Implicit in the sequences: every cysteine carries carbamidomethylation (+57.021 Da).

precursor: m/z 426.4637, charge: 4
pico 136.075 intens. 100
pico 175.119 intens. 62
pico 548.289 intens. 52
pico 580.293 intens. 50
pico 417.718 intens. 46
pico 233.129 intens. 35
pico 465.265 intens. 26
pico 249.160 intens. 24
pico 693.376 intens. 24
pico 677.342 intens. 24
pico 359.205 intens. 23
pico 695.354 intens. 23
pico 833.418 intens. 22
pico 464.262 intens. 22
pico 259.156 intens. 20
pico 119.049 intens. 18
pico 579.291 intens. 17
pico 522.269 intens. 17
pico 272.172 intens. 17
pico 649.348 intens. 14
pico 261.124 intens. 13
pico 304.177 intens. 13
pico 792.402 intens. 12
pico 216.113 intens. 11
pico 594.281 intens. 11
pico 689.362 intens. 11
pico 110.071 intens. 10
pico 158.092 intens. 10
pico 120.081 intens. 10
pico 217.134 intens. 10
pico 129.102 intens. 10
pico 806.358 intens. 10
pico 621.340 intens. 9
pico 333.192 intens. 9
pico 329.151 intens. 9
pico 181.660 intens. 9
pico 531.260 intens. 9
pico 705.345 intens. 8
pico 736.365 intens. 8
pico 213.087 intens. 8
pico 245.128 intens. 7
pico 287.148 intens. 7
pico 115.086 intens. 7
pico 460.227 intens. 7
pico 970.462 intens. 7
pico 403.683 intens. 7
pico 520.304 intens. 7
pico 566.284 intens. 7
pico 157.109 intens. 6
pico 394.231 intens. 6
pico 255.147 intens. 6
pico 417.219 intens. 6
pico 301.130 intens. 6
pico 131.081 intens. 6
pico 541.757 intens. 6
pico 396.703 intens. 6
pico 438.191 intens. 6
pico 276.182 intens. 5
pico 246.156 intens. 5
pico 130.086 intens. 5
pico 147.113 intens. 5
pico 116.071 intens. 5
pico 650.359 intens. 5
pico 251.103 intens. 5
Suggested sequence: YLGVYHHPDVYSPR - 99%
PTMs: none | Chemical formula: C80H111N21O21 | Precursor mass error: -0.4 ppm | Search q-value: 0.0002 | Precursor neutral mass: 1701.826 Da
Fragment ions:
110.071 → H immonium
136.075 → Y immonium
157.109 → y1-H2O+
158.092 → y1-NH3+
175.119 → y1+
249.160 → a2+
255.147 → y2-NH3+
272.172 → y2+
359.205 → y3+
438.191 → int(YHH)
522.269 → y4+
541.757 → b9++
621.340 → y5+
736.365 → y6+
833.418 → y7+

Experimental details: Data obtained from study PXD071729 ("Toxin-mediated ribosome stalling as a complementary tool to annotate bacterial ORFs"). Sample: Mycobacterium tuberculosis H37Rv. Proteolysis was carried out with trypsin. The instrument in this experiment was Orbitrap Eclipse.